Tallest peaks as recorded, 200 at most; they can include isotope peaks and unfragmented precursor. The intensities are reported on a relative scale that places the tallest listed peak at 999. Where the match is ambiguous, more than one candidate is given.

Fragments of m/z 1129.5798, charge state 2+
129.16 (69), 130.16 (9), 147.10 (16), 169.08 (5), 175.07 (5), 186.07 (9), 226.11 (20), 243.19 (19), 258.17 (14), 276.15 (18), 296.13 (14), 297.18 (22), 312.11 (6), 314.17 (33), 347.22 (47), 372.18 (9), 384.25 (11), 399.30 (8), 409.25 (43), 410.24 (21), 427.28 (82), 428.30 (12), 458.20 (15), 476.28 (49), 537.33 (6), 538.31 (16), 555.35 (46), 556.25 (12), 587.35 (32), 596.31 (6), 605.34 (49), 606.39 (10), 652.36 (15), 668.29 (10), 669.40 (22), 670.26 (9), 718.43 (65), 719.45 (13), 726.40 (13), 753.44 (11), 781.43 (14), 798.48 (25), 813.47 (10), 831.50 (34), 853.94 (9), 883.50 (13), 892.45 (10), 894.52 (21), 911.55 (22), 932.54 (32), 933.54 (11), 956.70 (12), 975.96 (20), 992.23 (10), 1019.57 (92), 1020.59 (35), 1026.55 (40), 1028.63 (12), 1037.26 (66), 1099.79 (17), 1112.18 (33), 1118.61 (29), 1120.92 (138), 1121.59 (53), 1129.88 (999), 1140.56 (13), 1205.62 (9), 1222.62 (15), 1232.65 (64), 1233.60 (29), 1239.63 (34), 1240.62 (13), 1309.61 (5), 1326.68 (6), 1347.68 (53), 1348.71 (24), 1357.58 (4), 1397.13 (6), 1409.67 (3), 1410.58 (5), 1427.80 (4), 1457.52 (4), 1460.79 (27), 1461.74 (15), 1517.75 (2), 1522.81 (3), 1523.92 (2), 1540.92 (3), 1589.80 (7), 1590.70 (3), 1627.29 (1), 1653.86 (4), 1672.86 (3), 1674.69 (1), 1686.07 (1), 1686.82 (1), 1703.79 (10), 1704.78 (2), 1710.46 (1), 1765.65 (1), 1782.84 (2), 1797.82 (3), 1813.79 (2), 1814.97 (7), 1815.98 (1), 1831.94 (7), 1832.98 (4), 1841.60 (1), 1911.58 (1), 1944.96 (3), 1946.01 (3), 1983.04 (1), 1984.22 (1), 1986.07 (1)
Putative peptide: ANKLQNELDNVSTLLEEAEK (confidence 0.99)
Modified residues: none | Monoisotopic mass: 2257.1438 Da | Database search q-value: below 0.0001 | Protein match: Myosin-10 (Myh10, Q61879) | Organism: Mus musculus | Neutral mass: 2257.145 Da
Peak labels: 129.16 is y1-H2O; 147.10 is y1; 169.08 is b2-NH3; 186.07 is b2; 258.17 is y2-H2O; 276.15 is y2; 296.13 is b3-H2O; 297.18 is b3-NH3; 314.17 is b3; 347.22 is y3; 399.30 is a4; 409.25 is b4-H2O; 427.28 is b4; 428.30 is b4 iso1; 458.20 is y4-H2O; 476.28 is y4; 537.33 is b5-H2O; 538.31 is b5-NH3; 555.35 is b5; 556.25 is b5 iso1; 587.35 is y5-H2O; 605.34 is y5; 606.39 is y5 iso1; 652.36 is b6-NH3; 669.40 is b6; 670.26 is b6 iso1; 718.43 is y6; 719.45 is y6 iso1; 781.43 is b7-NH3; 798.48 is b7; 813.47 is y7-H2O; 831.50 is y7; 883.50 is a8; 894.52 is b8-NH3; 911.55 is b8; 932.54 is y8; 933.54 is y8 iso1; 956.70 is b17²⁺; 992.23 is b18²⁺; 1019.57 is y9; 1020.59 is y9 iso1; 1026.55 is b9; 1037.26 is y18²⁺; 1118.61 is y10; 1120.92 is prec-H2O²⁺; 1140.56 is b10; 1222.62 is b11-NH3; 1232.65 is y11; 1233.60 is y11 iso1; 1239.63 is b11; 1240.62 is b11 iso1; 1309.61 is b12-NH3; 1326.68 is b12; 1347.68 is y12; 1348.71 is y12 iso1; 1409.67 is b13-H2O; 1410.58 is b13-NH3; 1427.80 is b13; 1460.79 is y13; 1461.74 is y13 iso1; 1522.81 is b14-H2O; 1523.92 is b14-H2O iso1; 1540.92 is b14; 1589.80 is y14; 1590.70 is y14 iso1; 1653.86 is b15; 1686.82 is y15-NH3; 1703.79 is y15; 1704.78 is y15 iso1; 1814.97 is y16-NH3; 1815.98 is y16-NH3 iso1; 1831.94 is y16; 1832.98 is y16 iso1; 1944.96 is y17; 1946.01 is y17 iso1; 1983.04 is b18; 1984.22 is b18 iso1

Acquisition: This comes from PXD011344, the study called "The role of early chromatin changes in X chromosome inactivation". Source species: Mus musculus. Sample conditions: strain: TX1072 female embryonic stem cell line or derived clone; material: embryonic stem cell nuclear extract; extract: anti-FLAG immunoprecipitation, on-bead digest. Enzyme: trypsin. The instrument was Orbitrap Fusion, and the fragmentation method was HCD. Expect fragment mass errors of up to 0.5 m/z.